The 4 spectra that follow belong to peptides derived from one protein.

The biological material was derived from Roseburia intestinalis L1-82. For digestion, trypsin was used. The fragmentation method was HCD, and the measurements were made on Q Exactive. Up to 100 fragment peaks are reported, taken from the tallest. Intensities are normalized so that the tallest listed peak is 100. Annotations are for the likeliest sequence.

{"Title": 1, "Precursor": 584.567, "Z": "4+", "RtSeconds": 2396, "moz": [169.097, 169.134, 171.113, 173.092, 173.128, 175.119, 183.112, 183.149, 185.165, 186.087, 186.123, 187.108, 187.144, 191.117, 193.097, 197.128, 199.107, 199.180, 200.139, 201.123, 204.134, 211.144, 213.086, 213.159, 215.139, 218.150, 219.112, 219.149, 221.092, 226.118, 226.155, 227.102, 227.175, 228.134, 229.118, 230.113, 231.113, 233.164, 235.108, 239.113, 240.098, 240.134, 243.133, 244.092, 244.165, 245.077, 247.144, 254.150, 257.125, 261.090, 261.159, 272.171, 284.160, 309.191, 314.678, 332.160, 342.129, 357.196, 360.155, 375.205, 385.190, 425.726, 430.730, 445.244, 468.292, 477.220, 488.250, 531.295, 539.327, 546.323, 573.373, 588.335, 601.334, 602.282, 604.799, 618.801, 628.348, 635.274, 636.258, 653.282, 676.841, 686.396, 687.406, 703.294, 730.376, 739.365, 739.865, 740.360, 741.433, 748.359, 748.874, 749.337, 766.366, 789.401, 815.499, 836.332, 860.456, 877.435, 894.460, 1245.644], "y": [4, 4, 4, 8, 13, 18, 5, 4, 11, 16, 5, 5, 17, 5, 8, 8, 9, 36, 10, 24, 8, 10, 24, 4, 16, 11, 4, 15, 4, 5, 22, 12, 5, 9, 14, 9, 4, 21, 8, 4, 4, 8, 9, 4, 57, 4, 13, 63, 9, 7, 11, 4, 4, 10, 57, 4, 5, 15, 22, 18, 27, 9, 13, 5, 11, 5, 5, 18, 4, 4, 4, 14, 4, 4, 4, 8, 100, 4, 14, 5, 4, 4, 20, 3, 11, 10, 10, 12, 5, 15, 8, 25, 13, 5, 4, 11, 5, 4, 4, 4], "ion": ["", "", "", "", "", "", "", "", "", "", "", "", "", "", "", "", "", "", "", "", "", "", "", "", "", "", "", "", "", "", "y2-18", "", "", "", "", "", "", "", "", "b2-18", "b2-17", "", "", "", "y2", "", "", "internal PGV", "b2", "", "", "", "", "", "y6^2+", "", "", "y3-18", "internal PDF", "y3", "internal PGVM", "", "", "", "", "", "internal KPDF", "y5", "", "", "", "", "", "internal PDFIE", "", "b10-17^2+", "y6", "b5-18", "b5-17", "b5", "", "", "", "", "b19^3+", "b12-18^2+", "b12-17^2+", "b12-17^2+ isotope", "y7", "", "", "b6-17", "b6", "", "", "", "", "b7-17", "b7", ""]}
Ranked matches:
1. QQQHMIKPDFIEVLPGVMPK (confidence 0.99)

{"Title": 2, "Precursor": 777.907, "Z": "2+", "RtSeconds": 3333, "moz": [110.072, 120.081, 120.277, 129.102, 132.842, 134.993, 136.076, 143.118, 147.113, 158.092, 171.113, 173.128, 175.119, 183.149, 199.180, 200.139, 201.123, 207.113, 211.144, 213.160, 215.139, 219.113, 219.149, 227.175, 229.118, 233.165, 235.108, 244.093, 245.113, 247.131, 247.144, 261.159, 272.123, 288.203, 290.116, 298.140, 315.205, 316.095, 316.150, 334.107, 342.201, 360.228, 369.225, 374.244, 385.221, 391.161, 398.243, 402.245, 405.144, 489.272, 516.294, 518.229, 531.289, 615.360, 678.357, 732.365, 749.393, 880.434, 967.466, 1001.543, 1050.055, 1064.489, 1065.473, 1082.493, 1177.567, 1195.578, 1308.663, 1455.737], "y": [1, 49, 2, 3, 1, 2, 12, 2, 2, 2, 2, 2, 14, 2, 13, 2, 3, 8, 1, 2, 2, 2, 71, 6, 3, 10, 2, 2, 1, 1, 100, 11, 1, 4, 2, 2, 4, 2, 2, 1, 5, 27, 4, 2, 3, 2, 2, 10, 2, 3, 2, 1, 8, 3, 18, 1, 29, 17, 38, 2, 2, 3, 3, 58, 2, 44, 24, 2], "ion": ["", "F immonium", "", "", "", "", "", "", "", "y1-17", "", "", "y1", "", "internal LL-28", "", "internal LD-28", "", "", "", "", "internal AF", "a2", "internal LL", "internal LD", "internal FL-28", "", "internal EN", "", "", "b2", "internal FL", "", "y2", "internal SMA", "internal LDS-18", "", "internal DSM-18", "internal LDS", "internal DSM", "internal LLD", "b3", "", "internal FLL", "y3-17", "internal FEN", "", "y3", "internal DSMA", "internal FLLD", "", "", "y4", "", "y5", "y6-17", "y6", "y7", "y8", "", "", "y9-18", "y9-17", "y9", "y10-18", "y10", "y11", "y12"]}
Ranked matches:
1. VFLLDSMAFENIR (confidence 0.99)

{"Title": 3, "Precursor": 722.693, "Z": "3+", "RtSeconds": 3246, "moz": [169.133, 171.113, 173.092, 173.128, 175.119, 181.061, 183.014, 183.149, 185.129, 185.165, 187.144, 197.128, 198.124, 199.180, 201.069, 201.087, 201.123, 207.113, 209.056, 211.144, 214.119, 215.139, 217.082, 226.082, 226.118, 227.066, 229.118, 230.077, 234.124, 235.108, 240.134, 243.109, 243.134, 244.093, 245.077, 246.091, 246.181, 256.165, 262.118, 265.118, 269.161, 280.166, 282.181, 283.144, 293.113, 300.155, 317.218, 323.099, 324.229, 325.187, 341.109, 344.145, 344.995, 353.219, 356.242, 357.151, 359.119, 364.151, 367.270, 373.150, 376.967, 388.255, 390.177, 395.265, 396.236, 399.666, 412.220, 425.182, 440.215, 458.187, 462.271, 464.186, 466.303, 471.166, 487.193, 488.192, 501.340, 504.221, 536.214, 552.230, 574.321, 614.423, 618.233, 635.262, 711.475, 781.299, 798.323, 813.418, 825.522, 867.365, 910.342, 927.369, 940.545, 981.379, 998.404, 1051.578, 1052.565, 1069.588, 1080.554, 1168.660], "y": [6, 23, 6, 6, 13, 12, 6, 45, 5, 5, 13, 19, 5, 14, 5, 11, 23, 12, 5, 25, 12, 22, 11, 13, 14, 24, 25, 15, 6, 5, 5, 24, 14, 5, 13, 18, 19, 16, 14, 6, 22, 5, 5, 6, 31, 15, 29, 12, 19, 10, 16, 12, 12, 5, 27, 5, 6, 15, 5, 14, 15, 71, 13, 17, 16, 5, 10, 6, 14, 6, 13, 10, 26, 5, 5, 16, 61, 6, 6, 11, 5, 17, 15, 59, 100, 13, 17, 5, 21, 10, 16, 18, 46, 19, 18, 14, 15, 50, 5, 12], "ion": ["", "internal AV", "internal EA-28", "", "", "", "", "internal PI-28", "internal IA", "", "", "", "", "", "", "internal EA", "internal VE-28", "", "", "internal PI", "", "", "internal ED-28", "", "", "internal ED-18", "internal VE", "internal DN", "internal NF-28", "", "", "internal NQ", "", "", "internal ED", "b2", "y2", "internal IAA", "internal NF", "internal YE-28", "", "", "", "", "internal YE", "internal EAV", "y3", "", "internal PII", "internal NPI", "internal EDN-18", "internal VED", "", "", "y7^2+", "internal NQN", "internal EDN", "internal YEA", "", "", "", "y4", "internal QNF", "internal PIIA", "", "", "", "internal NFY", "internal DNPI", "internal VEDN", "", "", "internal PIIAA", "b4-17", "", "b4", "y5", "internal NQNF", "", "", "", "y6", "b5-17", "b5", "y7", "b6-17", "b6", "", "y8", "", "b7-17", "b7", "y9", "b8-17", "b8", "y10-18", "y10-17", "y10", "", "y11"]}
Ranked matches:
1. MNQNFYEAVEDNPIIAAVK (confidence 0.99)

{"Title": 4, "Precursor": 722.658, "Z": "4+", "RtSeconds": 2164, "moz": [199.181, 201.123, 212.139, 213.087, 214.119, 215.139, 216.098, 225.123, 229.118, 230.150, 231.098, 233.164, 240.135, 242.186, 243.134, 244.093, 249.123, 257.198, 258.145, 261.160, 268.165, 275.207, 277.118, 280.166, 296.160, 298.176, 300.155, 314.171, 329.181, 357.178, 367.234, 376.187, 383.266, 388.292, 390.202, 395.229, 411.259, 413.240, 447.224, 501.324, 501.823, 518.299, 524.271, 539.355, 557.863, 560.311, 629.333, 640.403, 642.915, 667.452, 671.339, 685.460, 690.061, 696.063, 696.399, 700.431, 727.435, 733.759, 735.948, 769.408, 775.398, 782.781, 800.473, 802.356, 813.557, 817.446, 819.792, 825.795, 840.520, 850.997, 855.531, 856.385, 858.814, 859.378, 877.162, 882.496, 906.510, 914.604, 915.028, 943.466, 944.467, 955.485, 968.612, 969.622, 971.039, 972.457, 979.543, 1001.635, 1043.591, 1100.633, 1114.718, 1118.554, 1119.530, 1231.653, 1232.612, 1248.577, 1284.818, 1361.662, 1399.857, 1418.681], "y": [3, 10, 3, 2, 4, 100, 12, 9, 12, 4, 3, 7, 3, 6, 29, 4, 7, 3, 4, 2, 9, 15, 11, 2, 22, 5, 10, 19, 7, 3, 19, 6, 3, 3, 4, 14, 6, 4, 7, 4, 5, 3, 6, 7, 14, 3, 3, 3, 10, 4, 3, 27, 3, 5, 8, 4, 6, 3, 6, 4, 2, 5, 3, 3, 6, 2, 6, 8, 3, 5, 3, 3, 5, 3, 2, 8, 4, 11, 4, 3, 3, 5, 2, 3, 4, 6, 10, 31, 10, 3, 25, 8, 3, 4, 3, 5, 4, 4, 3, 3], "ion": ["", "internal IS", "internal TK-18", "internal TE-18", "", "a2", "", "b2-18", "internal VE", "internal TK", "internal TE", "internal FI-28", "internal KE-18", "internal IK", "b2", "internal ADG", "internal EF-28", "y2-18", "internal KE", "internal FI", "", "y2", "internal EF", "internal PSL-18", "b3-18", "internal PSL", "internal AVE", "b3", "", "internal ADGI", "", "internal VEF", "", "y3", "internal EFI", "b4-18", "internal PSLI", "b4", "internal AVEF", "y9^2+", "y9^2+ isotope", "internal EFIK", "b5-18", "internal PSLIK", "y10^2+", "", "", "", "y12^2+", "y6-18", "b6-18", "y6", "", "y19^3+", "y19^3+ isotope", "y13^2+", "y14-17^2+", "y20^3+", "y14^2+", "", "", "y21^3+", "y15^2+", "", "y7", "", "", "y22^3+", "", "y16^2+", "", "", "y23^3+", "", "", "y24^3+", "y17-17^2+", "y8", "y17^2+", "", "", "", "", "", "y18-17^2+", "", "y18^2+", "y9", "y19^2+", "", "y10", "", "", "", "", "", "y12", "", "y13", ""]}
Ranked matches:
1. EIAVEFIKEQTEADGIISTKPSLIKK (confidence 0.99)

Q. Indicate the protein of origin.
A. Glycerol uptake operon antiterminator regulatory protein (glpP, C7GAT0).

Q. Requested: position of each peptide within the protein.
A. MNQNFYEAVEDNPIIAAVK (1-19), EIAVEFIKEQTEADGIISTKPSLIKK (74-99), VFLLDSMAFENIR (111-123), QQQHMIKPDFIEVLPGVMPK (124-143).

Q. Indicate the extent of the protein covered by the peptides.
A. Coverage 41% (78/189 residues).